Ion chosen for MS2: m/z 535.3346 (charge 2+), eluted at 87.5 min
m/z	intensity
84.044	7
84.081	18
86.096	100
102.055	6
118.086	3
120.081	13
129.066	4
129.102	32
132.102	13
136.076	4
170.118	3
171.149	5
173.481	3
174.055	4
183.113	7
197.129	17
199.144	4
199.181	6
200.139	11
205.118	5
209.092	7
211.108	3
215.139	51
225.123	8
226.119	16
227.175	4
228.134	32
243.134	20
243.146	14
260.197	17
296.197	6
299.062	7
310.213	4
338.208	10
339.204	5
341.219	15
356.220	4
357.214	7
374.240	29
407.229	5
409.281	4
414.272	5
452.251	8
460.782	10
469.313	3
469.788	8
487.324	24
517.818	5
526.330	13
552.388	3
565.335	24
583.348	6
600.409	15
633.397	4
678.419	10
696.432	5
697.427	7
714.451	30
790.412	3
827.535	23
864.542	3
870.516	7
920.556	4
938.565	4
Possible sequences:
1) ELLNLINKL | 99%
PTMs: none | Precursor error: +0.3 ppm | Intensity explained: 76% | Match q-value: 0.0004 | Protein match: Bifunctional methylenetetrahydrofolate dehydrogenase/cyclohydrolase, mitochondrial (MTHFD2, P13995) | Location: 112-120 | Organism: Homo sapiens | Precursor neutral mass: 1068.655 Da | Order taken from the database: E1-L2
Fragment matches:
84.044	7	imm. E-18
84.081	18	imm. K-17
86.096	100	imm. L/I
102.055	6	a1
118.086	3	?
120.081	13	?
129.066	4	?
129.102	32	?
132.102	13	y1
136.076	4	?
170.118	3	?
171.149	5	?
173.481	3	?
174.055	4	?
183.113	7	?
197.129	17	?
199.144	4	?
199.181	6	internal LL-28
200.139	11	internal LN-28
205.118	5	?
209.092	7	?
211.108	3	?
215.139	51	a2
225.123	8	b2-18
226.119	16	?
227.175	4	internal LL
228.134	32	internal LN
243.134	20	b2
243.146	14	internal NK
260.197	17	y2
296.197	6	?
299.062	7	?
310.213	4	?
338.208	10	b3-18
339.204	5	?
341.219	15	internal LLN
356.220	4	b3
357.214	7	y3-17
374.240	29	y3
407.229	5	?
409.281	4	?
414.272	5	y7^2
452.251	8	b4-18
460.782	10	b8-18^2
469.313	3	y4-18
469.788	8	b8^2
487.324	24	y4
517.818	5	?
526.330	13	parent-18^2
552.388	3	?
565.335	24	b5-18
583.348	6	b5
600.409	15	y5
633.397	4	?
678.419	10	b6-18
696.432	5	b6
697.427	7	y6-17
714.451	30	y6
790.412	3	?
827.535	23	y7
864.542	3	?
870.516	7	?
920.556	4	b8-18
938.565	4	b8

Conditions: The sample is from Homo sapiens. Sample conditions: run type: fraction series; strain: SK-N-MC expressing HLA-A*02:01; material: cells; health: Ewing sarcoma; treatment: interferon gamma; dose: 100 IU/mL; time: 24 h; extract: HLA class I peptides (bb7.2 immunoprecipitation); fraction: 6. Data were acquired on peptides that had not been treated with a protease. Instrument used: Orbitrap Fusion. Fragmentation used: HCD.